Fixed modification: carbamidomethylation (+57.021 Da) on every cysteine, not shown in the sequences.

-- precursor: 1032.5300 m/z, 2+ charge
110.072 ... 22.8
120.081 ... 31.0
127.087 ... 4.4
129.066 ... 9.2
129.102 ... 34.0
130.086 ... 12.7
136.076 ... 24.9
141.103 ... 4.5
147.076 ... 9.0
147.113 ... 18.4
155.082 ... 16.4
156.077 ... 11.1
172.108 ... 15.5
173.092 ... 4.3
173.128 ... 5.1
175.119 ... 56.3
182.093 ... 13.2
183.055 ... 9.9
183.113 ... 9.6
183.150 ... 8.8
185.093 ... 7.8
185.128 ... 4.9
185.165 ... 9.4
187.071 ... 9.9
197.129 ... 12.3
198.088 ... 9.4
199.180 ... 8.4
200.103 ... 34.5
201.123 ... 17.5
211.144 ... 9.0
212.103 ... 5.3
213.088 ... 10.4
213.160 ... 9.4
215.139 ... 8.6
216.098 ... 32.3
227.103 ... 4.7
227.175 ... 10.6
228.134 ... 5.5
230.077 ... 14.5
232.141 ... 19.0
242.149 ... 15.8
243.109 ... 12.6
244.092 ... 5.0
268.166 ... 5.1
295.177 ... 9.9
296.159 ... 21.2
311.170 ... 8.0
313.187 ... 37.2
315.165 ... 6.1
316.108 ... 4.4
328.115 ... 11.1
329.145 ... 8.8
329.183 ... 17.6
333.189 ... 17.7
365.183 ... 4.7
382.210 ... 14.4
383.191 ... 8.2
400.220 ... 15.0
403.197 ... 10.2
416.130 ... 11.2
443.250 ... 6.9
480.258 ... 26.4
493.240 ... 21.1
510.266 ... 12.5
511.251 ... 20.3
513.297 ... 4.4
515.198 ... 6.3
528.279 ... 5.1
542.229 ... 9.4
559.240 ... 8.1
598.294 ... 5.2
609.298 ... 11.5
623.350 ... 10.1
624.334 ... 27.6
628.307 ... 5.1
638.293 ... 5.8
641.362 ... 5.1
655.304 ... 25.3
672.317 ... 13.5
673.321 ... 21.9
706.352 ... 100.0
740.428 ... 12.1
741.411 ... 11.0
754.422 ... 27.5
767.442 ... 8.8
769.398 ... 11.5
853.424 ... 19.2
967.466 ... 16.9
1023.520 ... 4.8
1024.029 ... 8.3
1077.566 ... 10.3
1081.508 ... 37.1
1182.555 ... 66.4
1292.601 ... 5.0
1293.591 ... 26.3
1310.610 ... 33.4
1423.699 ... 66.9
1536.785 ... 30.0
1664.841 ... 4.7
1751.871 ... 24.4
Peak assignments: 120.081 F immonium; 172.108 a2; 173.128 internal LS-CO; 175.119 y1; 182.093 b2-H2O; 183.113 internal LS-H2O; 185.128 internal AL; 198.088 internal SQ-H2O; 199.180 internal LL-CO; 200.103 b2; 201.123 internal LS; 216.098 internal SQ; 227.103 internal PE; 227.175 internal LL; 232.141 y2; 242.149 internal QL; 295.177 b3-H2O; 296.159 b3-NH3; 311.170 internal LSQ-H2O; 313.187 b3; 329.183 internal LSQ; 333.189 y3; 382.210 b4-H2O; 383.191 b4-NH3; 400.220 b4; 480.258 y4; 510.266 b5-H2O; 511.251 b5-NH3; 528.279 b5; 609.298 y5; 623.350 b6-H2O; 624.334 b6-NH3; 641.362 b6; 706.352 y6; 853.424 y7; 967.466 y8; 1023.520 p-H2O^2+; 1024.029 p-H2O^2+ isotope; 1081.508 y9; 1182.555 y10; 1292.601 y11-H2O; 1293.591 y11-NH3; 1310.610 y11; 1423.699 y12; 1536.785 y13; 1664.841 y14; 1751.871 y15
Best candidate: QALSQLLQTNNFPEFTGR
Estimated confidence: very strong, 99%
Mass error: +0.9 ppm
Bonds covered: 16 of 17
Measured neutral mass: 2063.045 Da
Residues the ladder does not order: Q1-A2

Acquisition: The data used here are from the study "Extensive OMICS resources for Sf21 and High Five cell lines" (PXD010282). Organisms in this study: Spodoptera frugiperda and Trichoplusia ni. Sample details: strain: Sf21; material: cells; extract: tryptic peptides, high pH reversed-phase prefractionated; method: MaxQuant Andromeda peak list, HCD FTMS. The peptides come from proteins digested with trypsin. Peaks come from MaxQuant's processed lists, in which most multiply charged fragments are given as 1+.